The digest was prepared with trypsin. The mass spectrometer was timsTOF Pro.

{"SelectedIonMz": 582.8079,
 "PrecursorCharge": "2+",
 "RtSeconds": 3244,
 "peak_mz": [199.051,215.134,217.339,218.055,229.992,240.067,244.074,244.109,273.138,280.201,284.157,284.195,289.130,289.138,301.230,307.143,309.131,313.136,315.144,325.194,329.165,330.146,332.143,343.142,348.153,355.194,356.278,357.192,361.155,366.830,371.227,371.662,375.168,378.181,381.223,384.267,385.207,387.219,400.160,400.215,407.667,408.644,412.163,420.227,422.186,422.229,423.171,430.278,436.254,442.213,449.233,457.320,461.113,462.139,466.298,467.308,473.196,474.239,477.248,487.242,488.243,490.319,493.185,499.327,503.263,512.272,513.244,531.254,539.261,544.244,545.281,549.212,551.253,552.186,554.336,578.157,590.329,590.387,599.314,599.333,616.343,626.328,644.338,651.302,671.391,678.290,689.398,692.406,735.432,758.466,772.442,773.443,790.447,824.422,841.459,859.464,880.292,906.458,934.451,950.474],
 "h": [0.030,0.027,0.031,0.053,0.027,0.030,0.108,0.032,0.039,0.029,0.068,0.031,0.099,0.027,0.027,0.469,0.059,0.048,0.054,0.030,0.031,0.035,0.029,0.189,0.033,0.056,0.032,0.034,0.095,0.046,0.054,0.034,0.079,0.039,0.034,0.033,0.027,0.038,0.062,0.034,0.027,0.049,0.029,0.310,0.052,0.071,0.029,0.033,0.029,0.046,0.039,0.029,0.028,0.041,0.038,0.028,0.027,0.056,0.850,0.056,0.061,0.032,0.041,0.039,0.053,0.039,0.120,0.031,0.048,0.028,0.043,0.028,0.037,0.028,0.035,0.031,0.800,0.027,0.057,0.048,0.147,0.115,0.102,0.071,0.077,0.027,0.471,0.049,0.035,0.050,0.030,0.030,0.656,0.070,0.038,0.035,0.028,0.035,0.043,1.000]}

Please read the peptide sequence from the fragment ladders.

The uncharged mass of the precursor at m/z 582.8079 (2+) is 1163.601 Da.

The y series is read from the C-terminus and starts from water plus a proton (19.018):
y2 307.143: +288.125 = a mass that would fit C(+57.02) + K
y3 420.227: +113.084 = L/I
y4 477.248: +57.021 = G
y5 590.329: +113.081 = L/I
y6 689.398: +99.069 = V
y7 790.447: +101.049 = T
y8 950.474: +160.027 = C(+57.02)
From the final y ion to the whole peptide (MH+): 214.13 = a mass that would fit L/I + T

The steps fix [214.13 Da]C(+57.02)TVLGL[288.125 Da], where a mass stands for residues that they leave open. Mass does not tell L from I, so L stands for either.

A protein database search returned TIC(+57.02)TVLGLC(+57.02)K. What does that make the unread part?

214.13 Da is TI, whose residues add up to 214.132.
288.125 Da is C(+57.02)K, whose residues add up to 288.126.
Its calculated mass is 1163.604 Da, and the precursor gives 1163.601.

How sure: 0.99
Peak identities: 284.195: internal LGL | 289.130: y2-H2O | 307.143: y2 | 343.142: internal C(+57.02)TV-H2O | 361.155: internal C(+57.02)TV | 371.227: internal TVLG | 375.168: b3 | 387.219: y7-NH3^2+ | 420.227: y3 | 474.239: internal IC(+57.02)TV | 477.248: y4 | 590.329: y5 | 689.398: y6 | 772.442: y7-H2O | 790.447: y7 | 950.474: y8